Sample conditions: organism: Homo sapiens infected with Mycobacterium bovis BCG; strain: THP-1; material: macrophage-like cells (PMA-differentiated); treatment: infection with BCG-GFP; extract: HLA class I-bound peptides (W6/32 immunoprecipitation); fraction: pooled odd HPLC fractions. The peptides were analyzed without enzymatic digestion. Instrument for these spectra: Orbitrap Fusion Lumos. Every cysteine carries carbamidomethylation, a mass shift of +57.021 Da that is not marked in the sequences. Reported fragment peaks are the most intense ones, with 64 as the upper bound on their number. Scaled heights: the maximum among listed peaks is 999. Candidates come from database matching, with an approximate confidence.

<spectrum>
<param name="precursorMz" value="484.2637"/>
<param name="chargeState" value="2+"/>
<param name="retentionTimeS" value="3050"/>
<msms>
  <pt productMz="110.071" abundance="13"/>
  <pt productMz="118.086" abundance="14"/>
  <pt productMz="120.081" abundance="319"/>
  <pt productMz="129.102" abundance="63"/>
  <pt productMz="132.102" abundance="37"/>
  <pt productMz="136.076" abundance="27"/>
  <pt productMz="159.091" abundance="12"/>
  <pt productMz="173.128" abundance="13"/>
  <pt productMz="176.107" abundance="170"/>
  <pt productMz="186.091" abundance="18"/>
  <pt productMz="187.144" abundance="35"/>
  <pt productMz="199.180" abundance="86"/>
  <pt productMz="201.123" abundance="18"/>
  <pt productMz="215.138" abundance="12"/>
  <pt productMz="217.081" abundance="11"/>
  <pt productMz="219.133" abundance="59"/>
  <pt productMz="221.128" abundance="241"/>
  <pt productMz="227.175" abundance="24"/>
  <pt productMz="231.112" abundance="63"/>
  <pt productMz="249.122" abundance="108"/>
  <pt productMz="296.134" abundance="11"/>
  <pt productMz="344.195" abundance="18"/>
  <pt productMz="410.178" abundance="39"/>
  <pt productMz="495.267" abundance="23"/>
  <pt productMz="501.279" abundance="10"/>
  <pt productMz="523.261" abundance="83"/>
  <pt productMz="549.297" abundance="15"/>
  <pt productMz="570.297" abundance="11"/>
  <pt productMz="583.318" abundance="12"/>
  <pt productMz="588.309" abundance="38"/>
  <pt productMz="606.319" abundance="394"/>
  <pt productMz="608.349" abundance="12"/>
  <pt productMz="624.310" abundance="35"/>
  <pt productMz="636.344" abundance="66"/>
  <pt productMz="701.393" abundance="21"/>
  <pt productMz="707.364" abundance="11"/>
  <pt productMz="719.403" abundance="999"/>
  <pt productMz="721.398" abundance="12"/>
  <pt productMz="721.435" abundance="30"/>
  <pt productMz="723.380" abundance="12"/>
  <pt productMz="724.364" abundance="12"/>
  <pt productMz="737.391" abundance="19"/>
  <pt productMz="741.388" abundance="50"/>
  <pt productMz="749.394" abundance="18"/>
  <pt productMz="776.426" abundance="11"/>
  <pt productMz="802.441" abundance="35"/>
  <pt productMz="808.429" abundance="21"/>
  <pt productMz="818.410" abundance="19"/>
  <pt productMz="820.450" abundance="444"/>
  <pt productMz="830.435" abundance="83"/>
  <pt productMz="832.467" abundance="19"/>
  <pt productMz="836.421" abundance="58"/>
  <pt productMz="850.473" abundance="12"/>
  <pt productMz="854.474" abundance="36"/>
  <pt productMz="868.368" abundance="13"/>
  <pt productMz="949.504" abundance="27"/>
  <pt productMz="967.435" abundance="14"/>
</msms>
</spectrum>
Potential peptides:
1. FTLGRSSSL, 0.99
PTMs: none
Molecular formula: C42H70N12O14
Calculated monoisotopic mass: 966.5134 Da
Mass error: -0.6 ppm
Share of listed intensity explained: 73%
Cleavages seen: 6 of 8
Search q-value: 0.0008
Protein match: Low-density lipoprotein receptor-related protein 12 (LRP12, Q9Y561)
Residues: 742-750
Interpreted peaks:
120.081  imm. F
132.102  y1
187.144  int TL-CO
201.123  y2-H2O
215.138  int TL
219.133  y2
221.128  a2
231.112  b2-H2O
249.122  b2
344.195  b3-H2O
549.297  y5
588.309  y6-H2O
606.319  y6
701.393  y7-H2O
719.403  y7
721.398  a7
749.394  b7
802.441  y8-H2O
808.429  a8
818.410  b8-H2O
820.450  y8
836.421  b8